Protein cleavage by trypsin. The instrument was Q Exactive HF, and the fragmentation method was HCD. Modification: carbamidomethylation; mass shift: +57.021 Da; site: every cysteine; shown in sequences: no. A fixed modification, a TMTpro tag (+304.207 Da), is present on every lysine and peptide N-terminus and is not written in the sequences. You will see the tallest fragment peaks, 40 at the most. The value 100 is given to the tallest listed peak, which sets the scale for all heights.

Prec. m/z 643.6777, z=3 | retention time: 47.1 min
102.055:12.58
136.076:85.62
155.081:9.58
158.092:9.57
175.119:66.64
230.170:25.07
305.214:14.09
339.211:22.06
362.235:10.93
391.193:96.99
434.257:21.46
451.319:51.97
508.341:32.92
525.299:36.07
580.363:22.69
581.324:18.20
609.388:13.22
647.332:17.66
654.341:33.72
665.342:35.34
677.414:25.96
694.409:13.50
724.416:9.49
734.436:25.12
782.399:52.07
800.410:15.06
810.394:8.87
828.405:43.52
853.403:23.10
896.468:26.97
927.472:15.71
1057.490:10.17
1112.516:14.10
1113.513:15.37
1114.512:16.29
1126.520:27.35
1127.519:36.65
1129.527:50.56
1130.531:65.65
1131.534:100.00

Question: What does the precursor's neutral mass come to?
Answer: Taking the proton mass 1.00728 off the m/z and then multiplying by 3 gives 1928.011 Da.

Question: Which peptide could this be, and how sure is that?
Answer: GYEQLNDAGPEK (0.99)

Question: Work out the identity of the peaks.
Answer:
immonium Y: 136.076
b4: 782.399
y1: 451.319
b2: 525.299
b3: 654.341
y3: 677.414
y4: 734.436
y2: 580.363
y3^2: 339.211
intact tag: 305.214
immonium E: 102.055
b1: 362.235
Probable co-eluting peptide: SEGSYVYDDTGK (3+), giving y2 508.341, y3 609.388, b4 665.342, y4 724.416, b5 828.405, b6 927.472